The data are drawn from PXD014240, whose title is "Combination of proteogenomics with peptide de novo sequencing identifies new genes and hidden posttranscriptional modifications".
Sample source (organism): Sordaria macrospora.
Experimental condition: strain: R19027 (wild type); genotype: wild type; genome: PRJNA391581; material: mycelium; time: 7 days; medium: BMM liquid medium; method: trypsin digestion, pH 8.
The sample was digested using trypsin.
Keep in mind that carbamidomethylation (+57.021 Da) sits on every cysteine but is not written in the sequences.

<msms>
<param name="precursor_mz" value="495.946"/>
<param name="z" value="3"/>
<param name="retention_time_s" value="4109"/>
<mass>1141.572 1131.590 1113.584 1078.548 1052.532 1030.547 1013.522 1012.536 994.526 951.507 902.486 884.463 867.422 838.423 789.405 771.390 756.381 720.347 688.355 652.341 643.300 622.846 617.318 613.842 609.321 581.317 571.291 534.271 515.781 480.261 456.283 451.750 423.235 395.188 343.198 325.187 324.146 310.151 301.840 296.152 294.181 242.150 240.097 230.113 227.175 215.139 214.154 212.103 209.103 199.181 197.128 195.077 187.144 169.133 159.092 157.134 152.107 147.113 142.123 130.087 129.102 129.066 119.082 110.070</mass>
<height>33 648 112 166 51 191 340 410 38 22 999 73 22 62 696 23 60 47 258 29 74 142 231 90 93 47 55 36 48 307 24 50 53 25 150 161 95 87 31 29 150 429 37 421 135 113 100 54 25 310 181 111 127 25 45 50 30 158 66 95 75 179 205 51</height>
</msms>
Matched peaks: 147.11 y_1, 294.18 y_2, 480.26 y_3, 617.32 y_4, 688.36 y_5, 789.41 y_6, 902.49 y_7, 451.75 y_7^2+, 1030.55 y_8, 515.78 y_8^2+, 1131.59 y_9, 622.85 y_10^2+, 129.07 b_2, 242.15 b_3, 456.28 b_5, 129.10 y_1-H2O, 130.09 y_1-NH3, 771.39 y_6-H2O, 1012.54 y_8-H2O, 1013.52 y_8-NH3, 1113.58 y_9-H2O, 613.84 y_10-H2O^2+, 214.15 a_3, 187.14 internal LT-CO, 197.13 internal LT-H2O, 199.18 internal IL-CO, 209.10 internal AH, 212.10 internal TQ-H2O, 215.14 internal LT, 227.18 internal IL, 230.11 internal TQ, 296.15 internal HW-CO, 310.15 internal TAH, 324.15 internal HW, 325.19 internal LTQ-H2O, 343.20 internal LTQ, 423.24 internal LTAH, 110.07 imm H, 159.09 imm W
Best hit: GAILTQLTAHWFK
Confidence: 0.99
Mods: none
Molecular formula: C71H108N18O17
Monoisotopic mass: 1484.8140 Da
Explained intensity: 84%
Bond coverage: 11 of 12
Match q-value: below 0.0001
Protein match: Phosphoribosylaminoimidazole-succinocarboxamide synthase (SMACR_02892, A0A8S8ZIL8)
Location: 56-68
Organism: Sordaria macrospora
Precursor neutral mass: 1484.816 Da